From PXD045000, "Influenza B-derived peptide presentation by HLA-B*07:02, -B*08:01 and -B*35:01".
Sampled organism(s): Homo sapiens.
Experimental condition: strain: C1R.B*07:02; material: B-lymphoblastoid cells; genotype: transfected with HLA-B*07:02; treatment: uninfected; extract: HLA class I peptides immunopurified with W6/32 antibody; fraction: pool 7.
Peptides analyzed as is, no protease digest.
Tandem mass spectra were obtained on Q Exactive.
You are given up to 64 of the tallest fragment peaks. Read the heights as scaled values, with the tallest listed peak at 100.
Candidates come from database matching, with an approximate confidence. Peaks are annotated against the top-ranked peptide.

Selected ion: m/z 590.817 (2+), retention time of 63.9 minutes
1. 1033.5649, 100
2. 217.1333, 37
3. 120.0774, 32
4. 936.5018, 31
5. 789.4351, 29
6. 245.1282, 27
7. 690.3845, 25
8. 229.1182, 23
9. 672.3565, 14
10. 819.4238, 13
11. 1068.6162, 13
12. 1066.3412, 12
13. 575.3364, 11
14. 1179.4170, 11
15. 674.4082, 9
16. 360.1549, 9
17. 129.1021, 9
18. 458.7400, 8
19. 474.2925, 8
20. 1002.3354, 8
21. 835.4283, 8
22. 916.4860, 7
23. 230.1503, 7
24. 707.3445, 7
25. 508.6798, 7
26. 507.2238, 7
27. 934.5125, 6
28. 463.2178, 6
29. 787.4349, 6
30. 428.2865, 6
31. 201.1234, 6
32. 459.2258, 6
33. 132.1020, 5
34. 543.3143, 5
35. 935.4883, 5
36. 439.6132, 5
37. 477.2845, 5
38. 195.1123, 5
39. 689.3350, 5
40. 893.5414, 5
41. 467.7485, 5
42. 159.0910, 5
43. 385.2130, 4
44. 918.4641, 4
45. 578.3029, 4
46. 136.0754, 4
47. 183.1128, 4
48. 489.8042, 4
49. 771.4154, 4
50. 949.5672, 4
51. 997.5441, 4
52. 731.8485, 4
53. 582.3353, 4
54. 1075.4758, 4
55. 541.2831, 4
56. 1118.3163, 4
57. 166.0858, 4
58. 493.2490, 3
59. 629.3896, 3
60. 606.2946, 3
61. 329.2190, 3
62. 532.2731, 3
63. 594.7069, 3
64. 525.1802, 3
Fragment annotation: 474.2925 is y4 | 575.3364 is y5 | 674.4082 is y6 | 789.4351 is y7 | 936.5018 is y8 | 1033.5649 is y9 | 245.1282 is b2 | 507.2238 is b4 | 606.2946 is b5 | 707.3445 is b6 | 835.4283 is b7 | 934.5125 is b8 | 467.7485 is b8++ | 532.2731 is b9++ | 229.1182 is y2-H2O | 771.4154 is y7-H2O | 689.3350 is b6-H2O | 916.4860 is b8-H2O | 217.1333 is a2 | 183.1128 is int(VT-H2O) | 201.1234 is int(VT) | 230.1503 is int(TK) | 329.2190 is int(VTK) | 360.1549 is int(PFD) | 428.2865 is int(VTKV) | 459.2258 is int(PFDV) | 463.2178 is int(FDVT)
Peptide call: FPFDVTKVEV
Match confidence: confident
Bond coverage: 9 of 9
Protein: RNA-binding protein 12B (RBM12B, Q8IXT5)
Location: 407-416
Precursor neutral mass: 1179.619 Da
Order not shown by the fragments: none